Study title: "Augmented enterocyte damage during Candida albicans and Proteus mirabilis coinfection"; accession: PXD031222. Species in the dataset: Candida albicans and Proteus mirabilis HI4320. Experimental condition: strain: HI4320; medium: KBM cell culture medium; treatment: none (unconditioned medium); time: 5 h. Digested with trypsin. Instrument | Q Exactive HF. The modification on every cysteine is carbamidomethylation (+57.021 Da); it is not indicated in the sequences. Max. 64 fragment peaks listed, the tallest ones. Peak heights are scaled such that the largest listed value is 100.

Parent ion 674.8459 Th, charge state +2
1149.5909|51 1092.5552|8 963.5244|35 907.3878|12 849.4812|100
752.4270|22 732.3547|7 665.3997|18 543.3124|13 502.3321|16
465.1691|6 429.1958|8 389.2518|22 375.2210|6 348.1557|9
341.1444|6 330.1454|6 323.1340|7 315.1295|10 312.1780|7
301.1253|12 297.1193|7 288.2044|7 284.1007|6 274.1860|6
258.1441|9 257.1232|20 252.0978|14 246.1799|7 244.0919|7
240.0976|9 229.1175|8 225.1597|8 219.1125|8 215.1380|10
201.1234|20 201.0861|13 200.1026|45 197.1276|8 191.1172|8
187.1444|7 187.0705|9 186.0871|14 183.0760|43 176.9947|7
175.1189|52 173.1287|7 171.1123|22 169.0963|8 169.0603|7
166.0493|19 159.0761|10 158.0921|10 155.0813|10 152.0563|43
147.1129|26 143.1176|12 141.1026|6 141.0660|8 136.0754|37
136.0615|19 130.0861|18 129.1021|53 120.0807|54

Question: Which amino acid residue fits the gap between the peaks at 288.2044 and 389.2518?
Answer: For a gap of 101.0474, the match is threonine (T), with residue mass 101.0477.

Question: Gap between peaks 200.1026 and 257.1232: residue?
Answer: Taking the difference yields 57.0206, in agreement with glycine (G), residue mass 57.0215.

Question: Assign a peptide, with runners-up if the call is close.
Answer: AQGENPSYITLR
Posterior probability: 99%

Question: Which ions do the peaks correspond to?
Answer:
136.0754 → immonium Y
158.0921 → y1-NH3
159.0761 → int. GE-CO
169.0603 → int. GE-H2O
175.1189 → y1
183.0760 → b2-NH3
186.0871 → int. QG
187.0705 → int. GE
187.1444 → int. IT-CO
197.1276 → int. IT-H2O
200.1026 → b2
215.1380 → int. IT
240.0976 → b3-NH3
244.0919 → int. EN
257.1232 → b3
288.2044 → y2
297.1193 → int. QGE-H2O
315.1295 → int. QGE
323.1340 → int. ENP-H2O
330.1454 → int. PSY-H2O
341.1444 → int. ENP
348.1557 → int. PSY
389.2518 → y3
502.3321 → y4
665.3997 → y5
752.4270 → y6
849.4812 → y7
963.5244 → y8
1092.5552 → y9
1149.5909 → y10

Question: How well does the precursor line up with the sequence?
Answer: Using the theoretical m/z of 674.8464, one obtains an error of -0.8 ppm.

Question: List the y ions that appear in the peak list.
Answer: y1, y2, y3, y4, y5, y6, y7, y8, y9 and y10.

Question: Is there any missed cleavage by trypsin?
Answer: None present.

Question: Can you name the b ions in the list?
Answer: b2 and b3.